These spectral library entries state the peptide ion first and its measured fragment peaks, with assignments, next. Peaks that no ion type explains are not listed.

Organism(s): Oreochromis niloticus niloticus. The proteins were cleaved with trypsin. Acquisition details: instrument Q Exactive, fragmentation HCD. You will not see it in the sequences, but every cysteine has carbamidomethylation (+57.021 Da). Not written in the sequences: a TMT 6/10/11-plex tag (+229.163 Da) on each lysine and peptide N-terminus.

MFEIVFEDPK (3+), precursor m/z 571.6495
MZ: 120.081 | y: 100 | ion: imm. F
MZ: 473.328 | y: 88 | ion: y(2)
MZ: 637.321 | y: 58 | ion: b(3)
MZ: 750.405 | y: 38 | ion: b(4)
MZ: 376.275 | y: 29 | ion: y(1)
MZ: 230.170 | y: 29 | ion: whole tag
MZ: 237.167 | y: 18 | ion: y(2)++
MZ: 849.473 | y: 17 | ion: b(5)
MZ: 361.210 | y: 10 | ion: b(1)
MZ: 277.118 | y: 10 | ion: int. FE
MZ: 249.123 | y: 10 | ion: int. FE-CO
MZ: 508.278 | y: 8 | ion: b(2)
MZ: 588.354 | y: 8 | ion: y(3)
MZ: 609.326 | y: 8 | ion: a(3)
MZ: 722.410 | y: 7 | ion: a(4)
MZ: 102.055 | y: 7 | ion: imm. E
MZ: 219.149 | y: 6 | ion: int. VF-CO
MZ: 392.144 | y: 4 | ion: int. FED
MZ: 717.396 | y: 3 | ion: y(4)
MZ: 864.466 | y: 3 | ion: y(5)
MZ: 333.215 | y: 3 | ion: a(1)
MZ: 247.144 | y: 2 | ion: int. VF
MZ: 821.478 | y: 2 | ion: a(5)
MZ: 227.066 | y: 2 | ion: int. ED-H2O
MZ: 480.283 | y: 2 | ion: a(2)
MZ: 699.382 | y: 2 | ion: y(4)-H2O
MZ: 996.539 | y: 1 | ion: b(6)
MZ: 245.077 | y: 1 | ion: int. ED
Probability correct: 99%